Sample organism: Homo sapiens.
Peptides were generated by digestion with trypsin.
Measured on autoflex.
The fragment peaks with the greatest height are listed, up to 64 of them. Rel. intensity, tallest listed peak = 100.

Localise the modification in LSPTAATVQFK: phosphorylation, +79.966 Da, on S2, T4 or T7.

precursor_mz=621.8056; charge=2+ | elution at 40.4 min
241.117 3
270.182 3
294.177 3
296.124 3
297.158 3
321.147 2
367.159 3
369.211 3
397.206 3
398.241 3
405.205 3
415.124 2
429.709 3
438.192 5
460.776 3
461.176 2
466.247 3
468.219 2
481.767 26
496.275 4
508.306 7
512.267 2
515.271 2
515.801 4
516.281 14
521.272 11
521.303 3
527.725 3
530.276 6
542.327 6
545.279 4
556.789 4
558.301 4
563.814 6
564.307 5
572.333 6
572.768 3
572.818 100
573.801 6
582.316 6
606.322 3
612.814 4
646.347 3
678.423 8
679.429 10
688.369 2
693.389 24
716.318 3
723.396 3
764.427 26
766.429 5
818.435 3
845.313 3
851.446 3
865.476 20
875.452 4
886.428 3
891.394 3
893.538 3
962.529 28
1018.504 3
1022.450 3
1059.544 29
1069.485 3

The site that agrees with y9^2 at 481.767, y8 at 865.476 and y9 at 962.529 is S2 and not T4. The evidence from y9^2 at 481.767, y7 at 764.427 and y9 at 962.529 fits S2 and not T7. The modification is assigned to S2: LS(ph)PTAATVQFK.

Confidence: secure
Labelled peaks: y2 (294.177) | y4 (521.303) | y6 (693.389) | y7 (764.427) | y8 (865.476) | y9 (962.529) | y9^2 (481.767) | y10-H3PO4^2 (516.281) | b4-H2O (461.176) | b8-H3PO4 (723.396) | b9-H3PO4 (851.446) | parent-H3PO4^2 (572.818)